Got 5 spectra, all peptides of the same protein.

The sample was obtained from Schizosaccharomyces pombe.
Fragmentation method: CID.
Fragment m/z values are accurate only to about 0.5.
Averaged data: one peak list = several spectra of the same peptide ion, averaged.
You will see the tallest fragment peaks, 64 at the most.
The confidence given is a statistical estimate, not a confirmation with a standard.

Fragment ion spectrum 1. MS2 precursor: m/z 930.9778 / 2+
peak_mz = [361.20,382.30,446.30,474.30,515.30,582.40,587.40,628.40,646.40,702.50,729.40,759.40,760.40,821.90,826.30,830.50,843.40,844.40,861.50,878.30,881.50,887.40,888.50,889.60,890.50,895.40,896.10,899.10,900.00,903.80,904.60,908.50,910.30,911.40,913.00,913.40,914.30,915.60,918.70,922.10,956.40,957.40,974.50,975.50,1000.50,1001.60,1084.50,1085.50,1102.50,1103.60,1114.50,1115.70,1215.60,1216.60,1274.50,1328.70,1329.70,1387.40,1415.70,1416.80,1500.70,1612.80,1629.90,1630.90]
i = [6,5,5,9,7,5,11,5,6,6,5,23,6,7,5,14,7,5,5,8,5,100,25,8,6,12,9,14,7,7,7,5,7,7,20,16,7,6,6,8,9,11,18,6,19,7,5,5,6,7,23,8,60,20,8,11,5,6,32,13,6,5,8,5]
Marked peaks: y3 = 361.20; b5 = 446.30; y4 = 474.30; b6-H2O = 515.30; y5 = 587.40; b7-H2O = 628.40; b7 = 646.40; y6 = 702.50; b8-H2O = 729.40; y7 = 759.40; y7+i = 760.40; y17²⁺ = 821.90; y8 = 830.50; b9-H2O = 843.40; b9 = 861.50; y9 = 887.40; y9+i = 888.50; y18²⁺ = 895.40; precursor-H2O²⁺ = 922.10; b10-H2O = 956.40; b10-NH3 = 957.40; b10 = 974.50; b10+i = 975.50; y10 = 1000.50; y10+i = 1001.60; b12-H2O = 1084.50; b12-NH3 = 1085.50; b12 = 1102.50; y11 = 1114.50; y11+i = 1115.70; y12 = 1215.60; y12+i = 1216.60; b14 = 1274.50; y13 = 1328.70; y13+i = 1329.70; y14 = 1415.70; y14+i = 1416.80; b16 = 1500.70; b17-NH3 = 1612.80; b17 = 1629.90; b17+i = 1630.90
Proposed peptide: AM(ox)GGISITNIGAGDILEGR
Est. probability: 99%
Competing matches: nothing close

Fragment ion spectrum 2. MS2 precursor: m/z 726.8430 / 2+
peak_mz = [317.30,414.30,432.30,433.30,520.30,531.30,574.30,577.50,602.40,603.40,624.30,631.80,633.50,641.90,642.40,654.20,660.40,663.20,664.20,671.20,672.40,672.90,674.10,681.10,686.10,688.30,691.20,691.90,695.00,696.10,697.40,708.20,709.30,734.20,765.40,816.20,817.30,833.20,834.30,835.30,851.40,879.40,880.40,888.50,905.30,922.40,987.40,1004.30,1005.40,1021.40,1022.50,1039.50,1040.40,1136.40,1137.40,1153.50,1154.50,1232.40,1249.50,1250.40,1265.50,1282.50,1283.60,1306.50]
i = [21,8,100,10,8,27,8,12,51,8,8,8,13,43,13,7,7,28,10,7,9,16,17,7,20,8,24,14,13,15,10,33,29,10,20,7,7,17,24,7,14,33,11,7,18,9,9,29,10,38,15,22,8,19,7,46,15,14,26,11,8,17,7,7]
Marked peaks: y3 = 317.30; y4 = 432.30; y4+i = 433.30; y9²⁺ = 520.30; y5 = 531.30; b5 = 574.30; y10²⁺ = 577.50; y6 = 602.40; y6+i = 603.40; y11²⁺ = 641.90; b6-NH3 = 671.20; b6 = 688.30; y7 = 765.40; b7-NH3 = 834.30; b7-NH3+i = 835.30; b7 = 851.40; y8 = 879.40; y8+i = 880.40; b8-NH3 = 905.30; b8 = 922.40; b9-NH3 = 1004.30; b9-NH3+i = 1005.40; b9 = 1021.40; b9+i = 1022.50; y9 = 1039.50; y9+i = 1040.40; b10 = 1136.40; b10+i = 1137.40; y10 = 1153.50; y10+i = 1154.50; b11 = 1249.50; b11+i = 1250.40; y11-NH3 = 1265.50; y11 = 1282.50; y11+i = 1283.60; b12 = 1306.50
Proposed peptide: AVENC(cam)NYAVDLGK
Est. probability: 99%
Competing matches: nothing close

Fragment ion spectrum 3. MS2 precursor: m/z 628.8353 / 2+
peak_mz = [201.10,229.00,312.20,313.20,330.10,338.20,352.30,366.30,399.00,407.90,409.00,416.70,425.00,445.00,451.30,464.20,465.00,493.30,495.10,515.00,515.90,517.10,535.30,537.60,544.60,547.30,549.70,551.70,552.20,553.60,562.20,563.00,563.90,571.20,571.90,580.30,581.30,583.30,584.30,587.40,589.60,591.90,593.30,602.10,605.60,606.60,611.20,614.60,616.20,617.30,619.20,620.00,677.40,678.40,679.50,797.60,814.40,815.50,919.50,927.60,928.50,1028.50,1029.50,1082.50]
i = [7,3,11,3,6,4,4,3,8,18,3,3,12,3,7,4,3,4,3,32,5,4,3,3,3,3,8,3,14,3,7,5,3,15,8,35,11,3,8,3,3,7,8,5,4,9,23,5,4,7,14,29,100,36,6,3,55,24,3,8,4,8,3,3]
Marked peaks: a2 = 201.10; b3-H2O = 312.20; y2 = 338.20; y6²⁺ = 407.90; y3 = 451.30; y8²⁺ = 515.00; y9²⁺ = 571.20; y4 or b5 = 580.30; precursor-H2O²⁺ = 620.00; y5 = 677.40; y5+i = 678.40; y6 = 814.40; y6+i = 815.50; b8 = 919.50; y7 = 927.60; y7+i = 928.50; y8 = 1028.50; y8+i = 1029.50; b9 = 1082.50
Proposed peptide: DITLHPELYR
Est. probability: 99%
Competing matches: nothing close

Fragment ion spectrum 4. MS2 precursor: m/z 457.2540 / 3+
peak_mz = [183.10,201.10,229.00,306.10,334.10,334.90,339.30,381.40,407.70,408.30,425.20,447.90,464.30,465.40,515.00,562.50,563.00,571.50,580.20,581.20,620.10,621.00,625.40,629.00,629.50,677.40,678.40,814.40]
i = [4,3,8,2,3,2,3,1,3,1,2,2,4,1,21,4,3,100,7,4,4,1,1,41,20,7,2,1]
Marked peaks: a2 = 201.10; b2 = 229.00; y5²⁺ = 339.30; y6²⁺ = 407.70; b4-H2O = 425.20; y7²⁺ = 464.30; y8²⁺ = 515.00; y9²⁺ = 571.50; y4 = 580.20; y10²⁺ = 629.00; y5 = 677.40; y5+i = 678.40; y6 = 814.40
Proposed peptide: IDITLHPELYR
Est. probability: 99%
Competing matches: nothing close

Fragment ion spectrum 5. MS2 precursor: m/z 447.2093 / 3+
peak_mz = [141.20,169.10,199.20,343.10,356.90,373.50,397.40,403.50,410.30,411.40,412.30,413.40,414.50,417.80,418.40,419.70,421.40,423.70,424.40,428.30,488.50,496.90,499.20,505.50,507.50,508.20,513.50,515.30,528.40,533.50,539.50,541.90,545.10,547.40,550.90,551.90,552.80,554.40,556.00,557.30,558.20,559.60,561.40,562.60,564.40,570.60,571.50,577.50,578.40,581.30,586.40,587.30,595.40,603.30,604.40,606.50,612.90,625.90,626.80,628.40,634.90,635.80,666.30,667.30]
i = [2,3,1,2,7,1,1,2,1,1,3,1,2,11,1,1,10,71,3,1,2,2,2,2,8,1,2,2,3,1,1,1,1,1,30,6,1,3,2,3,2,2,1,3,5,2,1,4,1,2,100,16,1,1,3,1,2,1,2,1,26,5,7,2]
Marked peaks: a2 = 141.20; b2 = 169.10; y11-H2O³⁺ = 417.80; y6²⁺ = 421.40; y11³⁺ = 423.70; y8²⁺ = 507.50; y9²⁺ = 550.90; y4 = 581.30; y10²⁺ = 586.40; y11²⁺ = 634.90
Proposed peptide: APASGDEMMRFK
Est. probability: 99%
Competing matches: nothing close

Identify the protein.
Fimbrin (fim1, O59945).

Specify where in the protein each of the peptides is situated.
AMGGISITNIGAGDILEGR (199-217), IDITLHPELYR (237-247), DITLHPELYR (238-247), APASGDEMMRFK (437-448), AVENCNYAVDLGK (449-461).

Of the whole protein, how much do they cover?
9%, that is 55 of 614 residues.